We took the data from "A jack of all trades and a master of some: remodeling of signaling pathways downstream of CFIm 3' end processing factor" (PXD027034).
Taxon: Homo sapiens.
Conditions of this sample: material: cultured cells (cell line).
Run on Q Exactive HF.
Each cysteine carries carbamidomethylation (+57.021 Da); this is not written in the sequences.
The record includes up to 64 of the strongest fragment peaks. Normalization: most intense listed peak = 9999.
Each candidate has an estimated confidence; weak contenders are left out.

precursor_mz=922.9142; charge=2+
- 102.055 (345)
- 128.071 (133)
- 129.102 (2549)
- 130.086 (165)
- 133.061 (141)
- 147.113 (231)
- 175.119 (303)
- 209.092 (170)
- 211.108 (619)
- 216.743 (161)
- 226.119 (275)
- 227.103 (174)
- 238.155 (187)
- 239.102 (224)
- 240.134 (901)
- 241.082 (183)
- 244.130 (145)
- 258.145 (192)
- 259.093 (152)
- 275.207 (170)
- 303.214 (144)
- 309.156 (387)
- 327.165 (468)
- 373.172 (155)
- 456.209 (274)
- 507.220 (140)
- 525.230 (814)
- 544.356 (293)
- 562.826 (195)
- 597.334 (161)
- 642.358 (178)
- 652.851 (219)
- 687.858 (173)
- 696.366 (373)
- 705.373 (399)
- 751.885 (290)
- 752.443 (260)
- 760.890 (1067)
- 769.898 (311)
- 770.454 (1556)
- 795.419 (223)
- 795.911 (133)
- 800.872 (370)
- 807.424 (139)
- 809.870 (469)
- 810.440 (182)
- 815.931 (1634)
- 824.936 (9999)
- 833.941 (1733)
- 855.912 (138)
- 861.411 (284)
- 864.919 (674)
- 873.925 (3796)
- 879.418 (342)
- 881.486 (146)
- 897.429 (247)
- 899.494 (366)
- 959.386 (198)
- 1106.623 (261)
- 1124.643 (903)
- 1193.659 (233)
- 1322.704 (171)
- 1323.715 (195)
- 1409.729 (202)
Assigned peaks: imm(E) = 102.055; y1-H2O = 129.102; y1-NH3 = 130.086; y1 = 147.113; b2-H3PO4 = 240.134; y2 = 303.214; b3-H3PO4 = 327.165; b4-H3PO4 = 456.209; y4 = 544.356; y9^2 = 562.826; y10-H3PO4^2 = 597.334; y12-H3PO4^2 = 705.373; y6-H2O = 752.443; y6 = 770.454; b13-H3PO4^2 = 800.872; precursor-H3PO4^2 = 873.925; y7-H2O = 881.486; y7 = 899.494; y9-H2O = 1106.623; y9 = 1124.643; y10-H3PO4 = 1193.659; y11-H3PO4 = 1322.704; y11-H3PO4 iso1 = 1323.715; y12-H3PO4 = 1409.729
Candidate peptides:
- (ac)-S(ph)KSES(ph)PKEPEQLRK (90%)
- (ac)-SKS(ph)ES(ph)PKEPEQLRK (5%)
The fragments leave the site open.
Mods: acetylation on the N-terminus, phosphorylation on S1 and phosphorylation on S5
Chemical formula: C71H123N21O32P2
Calculated monoisotopic mass: 1843.8118 Da
Bond coverage: 6 of 13